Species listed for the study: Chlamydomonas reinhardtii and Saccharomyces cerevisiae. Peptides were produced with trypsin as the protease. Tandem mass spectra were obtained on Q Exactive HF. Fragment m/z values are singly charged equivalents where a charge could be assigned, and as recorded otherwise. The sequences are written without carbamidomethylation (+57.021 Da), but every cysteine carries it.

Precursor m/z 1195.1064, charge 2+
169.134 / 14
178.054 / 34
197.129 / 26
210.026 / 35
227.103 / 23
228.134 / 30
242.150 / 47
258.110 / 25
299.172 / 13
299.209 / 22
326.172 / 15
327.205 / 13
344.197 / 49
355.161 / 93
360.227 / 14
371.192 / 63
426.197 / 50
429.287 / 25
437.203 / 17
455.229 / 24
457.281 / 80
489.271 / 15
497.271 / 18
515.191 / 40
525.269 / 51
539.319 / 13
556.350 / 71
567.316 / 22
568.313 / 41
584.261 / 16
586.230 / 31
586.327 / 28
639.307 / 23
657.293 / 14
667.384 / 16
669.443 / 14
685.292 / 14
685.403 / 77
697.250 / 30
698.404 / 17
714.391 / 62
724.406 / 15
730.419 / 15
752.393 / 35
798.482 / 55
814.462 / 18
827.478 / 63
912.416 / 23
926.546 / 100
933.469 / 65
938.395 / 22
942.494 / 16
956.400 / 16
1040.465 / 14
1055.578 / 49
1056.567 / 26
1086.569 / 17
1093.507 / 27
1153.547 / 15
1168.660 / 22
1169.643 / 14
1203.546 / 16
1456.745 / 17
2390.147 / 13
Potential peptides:
* IQEPVFLVEIQCPEQAVGGIY, 0.99
PTMs: only the fixed ones
Molecular formula: C109H169N25O33S
Theoretical neutral mass: 2388.2035 Da
Error: -2.2 ppm
Cleavages seen: 10 of 20
Source protein: Elongation factor 2 (EFT1, P32324)
Order not fixed by the main ion series: I1-Q2, P4-V5, P13-Y21
Labelled peaks: b8 = 926.546, internal QEP = 355.161, internal PVFL = 457.281, internal PVFLV = 556.350, y9 = 933.469, b3 = 371.192, b7 = 827.478, b6 = 714.391, internal PEQAV = 525.269, internal PEQA = 426.197, internal PVF = 344.197, b9 = 1055.578, b2 = 242.150, internal QCPE = 515.191, internal AVG = 228.134, y10 = 1093.507, b5 = 567.316, b10 = 1168.660, b12 = 1456.745, y11-18 = 1203.546, internal FLVE = 489.271, internal EPV = 326.172, internal VFL = 360.227, internal VGGI = 327.205, a5 = 539.319, internal QAV = 299.172